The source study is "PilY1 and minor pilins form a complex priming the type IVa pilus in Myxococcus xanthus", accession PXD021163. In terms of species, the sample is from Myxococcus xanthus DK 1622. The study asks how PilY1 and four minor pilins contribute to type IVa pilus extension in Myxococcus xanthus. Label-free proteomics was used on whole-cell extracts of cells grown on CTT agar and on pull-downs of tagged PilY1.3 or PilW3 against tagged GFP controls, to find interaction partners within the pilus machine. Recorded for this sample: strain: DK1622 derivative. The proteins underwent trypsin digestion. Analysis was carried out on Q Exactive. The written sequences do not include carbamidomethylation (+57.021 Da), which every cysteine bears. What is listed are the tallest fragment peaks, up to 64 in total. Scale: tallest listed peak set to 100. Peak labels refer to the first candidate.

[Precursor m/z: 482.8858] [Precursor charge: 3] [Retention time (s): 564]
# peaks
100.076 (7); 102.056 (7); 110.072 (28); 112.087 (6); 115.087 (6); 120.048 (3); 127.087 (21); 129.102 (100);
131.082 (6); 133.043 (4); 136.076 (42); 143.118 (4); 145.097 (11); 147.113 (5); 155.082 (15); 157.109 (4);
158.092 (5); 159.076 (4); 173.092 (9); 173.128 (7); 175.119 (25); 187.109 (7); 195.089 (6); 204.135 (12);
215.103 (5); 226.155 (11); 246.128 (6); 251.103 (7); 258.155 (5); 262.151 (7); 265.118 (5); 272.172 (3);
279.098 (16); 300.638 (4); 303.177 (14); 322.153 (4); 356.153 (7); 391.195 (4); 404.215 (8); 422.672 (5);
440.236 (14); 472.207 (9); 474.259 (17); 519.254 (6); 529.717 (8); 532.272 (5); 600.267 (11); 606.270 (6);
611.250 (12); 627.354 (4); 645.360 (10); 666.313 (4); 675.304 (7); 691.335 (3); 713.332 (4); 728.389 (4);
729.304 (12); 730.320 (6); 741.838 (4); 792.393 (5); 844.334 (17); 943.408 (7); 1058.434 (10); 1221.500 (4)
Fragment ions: y1 at 175.12 | y2 at 303.18 | y3 at 440.24 | y4 at 600.27 | y4^2 at 300.64 | y5 at 729.30 | y6 at 844.33 | y6^2 at 422.67 | y7 at 943.41 | y7^2 at 472.21 | y8 at 1058.43 | y8^2 at 529.72 | y9 at 1221.50 | y9^2 at 611.25 | y10^2 at 675.30 | b2 at 226.16 | y1-H2O at 157.11 | y1-NH3 at 158.09 | y5-H2O^2 at 356.15 | imm. E at 102.06 | imm. H at 110.07 | imm. R-NH3 at 112.09 | imm. C(cam) at 133.04 | imm. Y at 136.08
Candidate peptides:
* PKYDVDECHQR 0.99
Theoretical neutral mass: 1445.6358 Da; Error: -0.1 ppm; Matched intensity: 42%; Cleavages seen: 10 of 10; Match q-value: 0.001; Protein: DNA-directed RNA polymerase subunit beta (rpoB, Q1D7U3); Observed mass: 1445.636 Da